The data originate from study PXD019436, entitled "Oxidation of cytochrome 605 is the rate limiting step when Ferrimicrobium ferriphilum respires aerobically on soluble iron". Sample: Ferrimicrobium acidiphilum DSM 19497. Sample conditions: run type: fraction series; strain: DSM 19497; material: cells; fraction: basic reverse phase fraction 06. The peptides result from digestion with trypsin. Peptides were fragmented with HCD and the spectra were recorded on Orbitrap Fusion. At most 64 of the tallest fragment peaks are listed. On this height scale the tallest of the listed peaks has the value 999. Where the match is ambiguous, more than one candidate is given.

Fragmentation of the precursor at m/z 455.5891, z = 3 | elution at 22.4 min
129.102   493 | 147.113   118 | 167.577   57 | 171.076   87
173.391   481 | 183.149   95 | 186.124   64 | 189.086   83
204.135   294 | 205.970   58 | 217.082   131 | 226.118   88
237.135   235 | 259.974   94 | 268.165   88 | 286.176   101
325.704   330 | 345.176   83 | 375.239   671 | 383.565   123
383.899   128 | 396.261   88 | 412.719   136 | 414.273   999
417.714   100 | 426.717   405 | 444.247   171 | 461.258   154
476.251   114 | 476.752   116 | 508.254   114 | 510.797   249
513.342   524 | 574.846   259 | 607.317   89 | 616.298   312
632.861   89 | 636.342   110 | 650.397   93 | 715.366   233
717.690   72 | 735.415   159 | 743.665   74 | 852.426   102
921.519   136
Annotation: 147.113 (y1 +K); 204.135 (y2 +G); 414.273 (y4 +PI); 513.342 (y5 +V); 650.397 (y6 +H); 325.704 (y6(2+)); 375.239 (y7(2+) +V); 921.519 (y9 +GN(+0.98)); 461.258 (y9(2+)); 510.797 (y10(2+) +V); 574.846 (y11(2+) +K); 383.565 (y11(3+)); 217.082 (b2 +TD); 345.176 (b3 +K); 444.247 (b4 +V); 616.298 (b6 +GN(+0.98)); 715.366 (b7 +V); 852.426 (b8 +H); 426.717 (b8(2+)); 476.251 (b9(2+) +V); 129.102 (y1-18); 186.124 (y2-18); 396.261 (y4-18); 417.714 (b8-18(2+)); 189.086 (a2); 237.135 (int. VH); 268.165 (int. PIG); 383.899 (y11(3+) 13C); 476.752 (b9(2+) 13C)
Proposed sequence: TDKVGN(+0.98)VHVPIGK
Conf.: confident
Elemental formula: C60H101N17O19
Error: -0.4 ppm
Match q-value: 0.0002
Protein's organism: Ferrimicrobium acidiphilum
Precursor neutral mass: 1363.745 Da
Order not shown by the fragments: T1-D2, G5-N6, P10-I11